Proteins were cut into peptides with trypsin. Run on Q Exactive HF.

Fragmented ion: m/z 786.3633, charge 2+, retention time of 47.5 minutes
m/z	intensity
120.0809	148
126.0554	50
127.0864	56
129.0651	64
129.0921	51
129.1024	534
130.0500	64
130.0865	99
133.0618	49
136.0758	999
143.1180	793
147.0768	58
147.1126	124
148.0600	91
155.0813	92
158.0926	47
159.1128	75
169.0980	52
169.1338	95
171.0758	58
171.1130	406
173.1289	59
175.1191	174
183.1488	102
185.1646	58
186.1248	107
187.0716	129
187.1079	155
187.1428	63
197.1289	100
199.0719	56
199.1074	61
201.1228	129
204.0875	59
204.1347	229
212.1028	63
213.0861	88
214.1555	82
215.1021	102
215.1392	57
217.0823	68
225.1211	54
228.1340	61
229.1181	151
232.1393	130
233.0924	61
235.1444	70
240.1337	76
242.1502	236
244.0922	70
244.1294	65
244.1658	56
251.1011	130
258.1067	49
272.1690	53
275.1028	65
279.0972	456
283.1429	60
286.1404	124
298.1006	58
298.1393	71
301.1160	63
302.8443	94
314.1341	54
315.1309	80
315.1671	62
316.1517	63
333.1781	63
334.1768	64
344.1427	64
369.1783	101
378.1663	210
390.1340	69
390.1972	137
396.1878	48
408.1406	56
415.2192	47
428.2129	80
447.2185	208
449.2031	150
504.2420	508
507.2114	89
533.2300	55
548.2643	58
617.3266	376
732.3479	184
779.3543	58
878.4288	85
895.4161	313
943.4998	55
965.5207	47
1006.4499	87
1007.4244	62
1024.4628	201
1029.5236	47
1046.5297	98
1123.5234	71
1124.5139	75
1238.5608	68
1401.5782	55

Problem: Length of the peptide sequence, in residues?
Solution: Number of residues: 15.

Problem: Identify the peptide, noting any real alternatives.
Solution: AVYDVEYDLGGGEGK
Assignment confidence: 99%

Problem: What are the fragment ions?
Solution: Y immonium 136.0758, a2 143.1180, y1-H2O 129.1024, y6 504.2420, int. YD 279.0972, b2 171.1130, y7 617.3266, y9 895.4161, y2 204.1347, int. VYD 378.1663, y5 447.2185, y10 1024.4628, y8 732.3479, y2-NH3 187.1079, int. VE 229.1181, b4 449.2031, y4 390.1972, int. YD-CO 251.1011, int. GE 187.0716, int. VE-CO 201.1228, y1 147.1126, int. DLG 286.1404, y2-H2O 186.1248, int. DV 215.1021, y1-NH3 130.0865, int. YDVE 507.2114, y10-H2O 1006.4499, y11 1123.5234, int. GGE 244.0922, y12 1238.5608, int. DVE 344.1427, b3 334.1768, y3-NH3 316.1517, int. GGGE 301.1160, y3 333.1781, y3-H2O 315.1671, y10-NH3 1007.4244, int. LGG 228.1340, b5 548.2643, int. EYD 408.1406

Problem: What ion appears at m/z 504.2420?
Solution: mz=504.2420; ion=y6; description=the last 6 residues (GGGEGK), charge 1+